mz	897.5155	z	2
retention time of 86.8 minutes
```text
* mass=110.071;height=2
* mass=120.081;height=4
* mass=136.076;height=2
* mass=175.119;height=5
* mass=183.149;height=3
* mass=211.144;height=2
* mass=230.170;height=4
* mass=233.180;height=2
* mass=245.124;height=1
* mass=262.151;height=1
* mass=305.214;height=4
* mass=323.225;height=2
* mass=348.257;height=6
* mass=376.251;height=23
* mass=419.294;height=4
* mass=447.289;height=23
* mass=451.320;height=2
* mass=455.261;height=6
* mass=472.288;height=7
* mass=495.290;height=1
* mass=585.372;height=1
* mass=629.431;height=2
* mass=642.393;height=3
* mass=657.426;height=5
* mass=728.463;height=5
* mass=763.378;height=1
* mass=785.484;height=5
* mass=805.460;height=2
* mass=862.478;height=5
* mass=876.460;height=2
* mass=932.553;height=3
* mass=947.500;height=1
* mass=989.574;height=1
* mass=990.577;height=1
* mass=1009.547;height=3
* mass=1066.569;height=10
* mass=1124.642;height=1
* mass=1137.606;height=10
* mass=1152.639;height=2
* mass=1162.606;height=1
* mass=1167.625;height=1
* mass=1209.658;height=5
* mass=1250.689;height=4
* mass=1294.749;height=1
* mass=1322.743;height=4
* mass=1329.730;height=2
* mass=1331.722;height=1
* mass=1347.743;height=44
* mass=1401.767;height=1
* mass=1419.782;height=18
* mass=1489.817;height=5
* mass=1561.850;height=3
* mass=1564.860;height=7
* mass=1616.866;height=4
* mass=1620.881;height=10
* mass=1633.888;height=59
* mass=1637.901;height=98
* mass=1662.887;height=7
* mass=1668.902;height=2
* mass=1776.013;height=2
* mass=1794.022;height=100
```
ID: (tmtpro)-AAPLAGFGYGLPISR
Probability: 0.99
Calculated monoisotopic mass: 1793.0160 Da; Precursor mass error: +0.2 ppm; Explained intensity: 56%; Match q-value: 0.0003; From protein: Protein-serine/threonine kinase (Pdk3, A6IPZ9); Protein positions: 318-332; Order not fixed by the main ion series: P12-I13
Labelled peaks:
- 120.081: Imm-F
- 136.076: Imm-Y
- 175.119: y1
- 245.124: y2-NH3
- 262.151: y2
- 305.214: whole tag
- 348.257: a1
- 376.251: b1
- 419.294: a2
- 447.289: b2
- 455.261: y4-NH3
- 472.288: y4
- 585.372: y5
- 629.431: a4
- 642.393: y6
- 657.426: b4
- 728.463: b5
- 785.484: b6
- 805.460: y7
- 862.478: y8
- 932.553: b7
- 989.574: b8
- 990.577: b8+i
- 1009.547: y9
- 1066.569: y10
- 1124.642: a9
- 1137.606: y11
- 1152.639: b9
- 1209.658: b10
- 1250.689: y12
- 1294.749: a11
- 1322.743: b11
- 1329.730: y13-H2O
- 1347.743: y13
- 1794.022: parent

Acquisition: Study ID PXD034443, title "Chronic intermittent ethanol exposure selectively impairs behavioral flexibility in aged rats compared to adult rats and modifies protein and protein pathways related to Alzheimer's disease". In terms of species, the sample is from Rattus norvegicus. Digestion was done with trypsin. The mass spectrometer was Q Exactive HF.